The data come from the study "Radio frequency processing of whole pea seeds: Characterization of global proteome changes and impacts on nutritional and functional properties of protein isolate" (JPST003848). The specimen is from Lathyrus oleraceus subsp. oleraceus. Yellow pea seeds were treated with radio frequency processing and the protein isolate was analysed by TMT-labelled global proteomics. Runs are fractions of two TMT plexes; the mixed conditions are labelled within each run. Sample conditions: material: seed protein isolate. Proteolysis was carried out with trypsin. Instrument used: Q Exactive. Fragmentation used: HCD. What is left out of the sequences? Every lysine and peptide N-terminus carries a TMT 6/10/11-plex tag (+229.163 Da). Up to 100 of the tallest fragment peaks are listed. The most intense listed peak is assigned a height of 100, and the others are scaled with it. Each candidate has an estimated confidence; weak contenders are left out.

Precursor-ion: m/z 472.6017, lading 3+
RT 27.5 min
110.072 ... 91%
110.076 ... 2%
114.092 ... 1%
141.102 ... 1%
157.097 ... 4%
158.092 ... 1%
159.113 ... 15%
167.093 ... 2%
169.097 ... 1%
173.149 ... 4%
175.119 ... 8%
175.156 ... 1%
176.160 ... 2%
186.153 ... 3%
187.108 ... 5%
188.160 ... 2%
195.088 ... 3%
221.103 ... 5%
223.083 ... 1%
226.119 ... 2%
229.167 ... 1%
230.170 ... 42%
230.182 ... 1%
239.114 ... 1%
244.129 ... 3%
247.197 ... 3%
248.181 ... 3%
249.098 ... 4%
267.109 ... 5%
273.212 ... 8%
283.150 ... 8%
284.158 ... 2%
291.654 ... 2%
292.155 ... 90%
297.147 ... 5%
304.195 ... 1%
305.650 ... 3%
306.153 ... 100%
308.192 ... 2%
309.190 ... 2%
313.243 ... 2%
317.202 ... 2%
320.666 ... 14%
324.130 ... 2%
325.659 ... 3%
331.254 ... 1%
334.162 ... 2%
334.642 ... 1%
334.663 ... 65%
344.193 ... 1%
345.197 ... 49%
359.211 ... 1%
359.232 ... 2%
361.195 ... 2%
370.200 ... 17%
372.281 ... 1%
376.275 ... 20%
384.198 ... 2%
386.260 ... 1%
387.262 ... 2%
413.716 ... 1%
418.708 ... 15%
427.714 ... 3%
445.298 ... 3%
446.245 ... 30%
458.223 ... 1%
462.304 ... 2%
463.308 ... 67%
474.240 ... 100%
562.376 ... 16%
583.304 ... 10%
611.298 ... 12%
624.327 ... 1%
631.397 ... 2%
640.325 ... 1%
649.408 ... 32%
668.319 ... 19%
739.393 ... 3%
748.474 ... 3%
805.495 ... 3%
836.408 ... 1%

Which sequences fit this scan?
{"DEHGVSVSK": "99%"}

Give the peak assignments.
110.07 is immonium H, 157.10 is internal GV, 159.11 is internal VS-28, 167.09 is internal HG-28, 169.10 is internal VS-18, 187.11 is internal VS, 195.09 is internal HG, 226.12 is internal GVS-18, 230.17 is intact tag, 239.11 is internal EH-28, 244.13 is internal GVS, 249.10 is internal EH-18, 267.11 is internal EH, 297.15 is b3-18^2, 306.15 is b3^2, 317.20 is a1, 324.13 is internal EHG, 325.66 is b4-18^2, 334.66 is b4^2, 345.20 is b1, 376.28 is y1, 384.20 is b5^2, 418.71 is b6-18^2, 427.71 is b6^2, 445.30 is y2-18, 446.25 is a2, 463.31 is y2, 474.24 is b2, 562.38 is y3, 583.30 is a3, 611.30 is b3, 631.40 is y4-18, 640.33 is a4, 649.41 is y4, 668.32 is b4, 748.47 is y5, 805.50 is y6, 836.41 is b6-18

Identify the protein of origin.
Annexin (KIW84_056064, A0A9D4WX61, Pisum sativum), residues 210 to 218.

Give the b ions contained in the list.
b1, b2, b3, b4, b5 and b6.

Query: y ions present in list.
y1, y2, y3, y4, y5 and y6.

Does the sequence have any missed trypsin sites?
No missed cleavages.